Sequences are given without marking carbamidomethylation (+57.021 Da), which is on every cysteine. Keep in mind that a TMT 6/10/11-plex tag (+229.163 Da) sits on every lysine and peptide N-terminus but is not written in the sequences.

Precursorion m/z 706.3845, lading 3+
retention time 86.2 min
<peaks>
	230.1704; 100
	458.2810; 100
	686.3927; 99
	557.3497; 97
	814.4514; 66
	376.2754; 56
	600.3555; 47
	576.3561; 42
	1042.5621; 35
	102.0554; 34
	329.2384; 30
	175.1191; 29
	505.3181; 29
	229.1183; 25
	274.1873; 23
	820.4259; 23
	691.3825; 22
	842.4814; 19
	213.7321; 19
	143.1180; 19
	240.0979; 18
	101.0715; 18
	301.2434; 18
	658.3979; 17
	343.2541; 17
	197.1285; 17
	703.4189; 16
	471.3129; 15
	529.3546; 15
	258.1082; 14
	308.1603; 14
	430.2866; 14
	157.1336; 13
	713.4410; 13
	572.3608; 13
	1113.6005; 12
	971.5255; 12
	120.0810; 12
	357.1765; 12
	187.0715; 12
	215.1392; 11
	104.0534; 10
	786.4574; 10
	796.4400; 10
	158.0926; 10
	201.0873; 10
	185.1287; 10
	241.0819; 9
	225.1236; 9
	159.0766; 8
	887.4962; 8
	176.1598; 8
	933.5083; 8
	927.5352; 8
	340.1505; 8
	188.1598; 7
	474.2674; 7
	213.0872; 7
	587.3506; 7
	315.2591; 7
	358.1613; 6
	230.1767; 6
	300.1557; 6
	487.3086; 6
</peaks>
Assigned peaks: 376.2754 = y1 | 505.3181 = y2 | 576.3561 = y3 | 691.3825 = y4 | 820.4259 = y5 | 933.5083 = y6 | 329.2384 = b1 | 458.2810 = b2 | 557.3497 = b3 | 686.3927 = b4 | 814.4514 = b5 | 927.5352 = b6 | 1042.5621 = b7 | 1113.6005 = b8 | 487.3086 = y2-H2O | 796.4400 = b5-H2O | 301.2434 = a1 | 430.2866 = a2 | 529.3546 = a3 | 658.3979 = a4 | 786.4574 = a5 | 157.1336 = int. AI-CO | 159.0766 = int. DA-CO | 185.1287 = int. AI | 187.0715 = int. DA | 201.0873 = int. AE | 229.1183 = int. EV | 240.0979 = int. EQ-H2O | 258.1082 = int. EQ | 300.1557 = int. LDA | 340.1505 = int. EVE-H2O | 357.1765 = int. VEQ | 358.1613 = int. EVE | 101.0715 = immonium Q | 102.0554 = immonium E | 230.1704 = intact tag
Candidate sequences: {"VEVEQLDAAIEDAEK": "confident, 99%"}
Modifications: only the fixed ones
Calculated monoisotopic mass: 2116.1305 Da
Mass error: +0.5 ppm
Explained intensity: 72%
Bonds covered: 14 of 14
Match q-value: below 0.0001
Precursor neutral mass: 2116.132 Da

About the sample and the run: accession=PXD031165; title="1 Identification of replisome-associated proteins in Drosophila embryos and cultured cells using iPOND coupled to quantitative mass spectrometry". The sample under study is from Drosophila melanogaster. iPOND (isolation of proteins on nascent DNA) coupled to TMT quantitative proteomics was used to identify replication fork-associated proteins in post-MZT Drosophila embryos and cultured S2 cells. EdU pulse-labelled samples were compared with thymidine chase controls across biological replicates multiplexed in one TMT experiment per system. Recorded for this sample: material: whole embryos; time: 3-5 h after egg laying (post-MZT); extract: iPOND streptavidin pull-down of EdU-labelled nascent chromatin; multiplexed conditions: EdU pulse and thymidine chase replicates. Enzyme used for proteolysis: trypsin. Dissociation method: HCD.